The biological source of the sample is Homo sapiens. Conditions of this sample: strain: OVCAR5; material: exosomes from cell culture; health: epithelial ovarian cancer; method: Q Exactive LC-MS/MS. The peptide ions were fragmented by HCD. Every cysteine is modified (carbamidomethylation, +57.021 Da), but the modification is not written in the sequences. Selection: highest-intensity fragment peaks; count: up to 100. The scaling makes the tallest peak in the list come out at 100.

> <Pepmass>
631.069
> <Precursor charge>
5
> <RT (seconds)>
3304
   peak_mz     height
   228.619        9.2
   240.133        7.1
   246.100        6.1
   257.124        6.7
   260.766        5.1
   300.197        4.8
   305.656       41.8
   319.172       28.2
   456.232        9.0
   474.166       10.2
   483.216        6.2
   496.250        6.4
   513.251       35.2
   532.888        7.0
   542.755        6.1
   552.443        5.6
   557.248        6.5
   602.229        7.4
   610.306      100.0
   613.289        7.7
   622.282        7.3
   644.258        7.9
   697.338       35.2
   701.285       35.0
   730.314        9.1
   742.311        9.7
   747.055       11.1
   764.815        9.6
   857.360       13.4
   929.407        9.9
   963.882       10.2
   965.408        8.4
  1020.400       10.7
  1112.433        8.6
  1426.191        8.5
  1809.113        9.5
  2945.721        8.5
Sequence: PAAGQAAHTCFLDTDGHPTCDACSPGHSGR
Reliability: 90%
Close rivals: nothing close
Formula: C127H191N43O46S3; Calculated mass: 3150.3090 Da; Source protein: Basement membrane-specific heparan sulfate proteoglycan core protein (HSPG2, P98160); Taxon: Homo sapiens
Fragment assignments:
- y3 +SGR, 319.172
- y4 +H, 456.232
- y4^2, 228.619
- y5 +G, 513.251
- y6 +P, 610.306
- y6^2, 305.656
- y7 +S, 697.338
- y8 +C, 857.360
- y11^2 +CDA, 602.229
- y13^2 +PT, 701.285
- y18^2, 963.882
- b3 +PAA, 240.133
- b6 +GQA, 496.250
- b10^2, 483.216
- b12^2 +FL, 613.289
- internal AGQ, 257.124
- internal PTCD, 474.166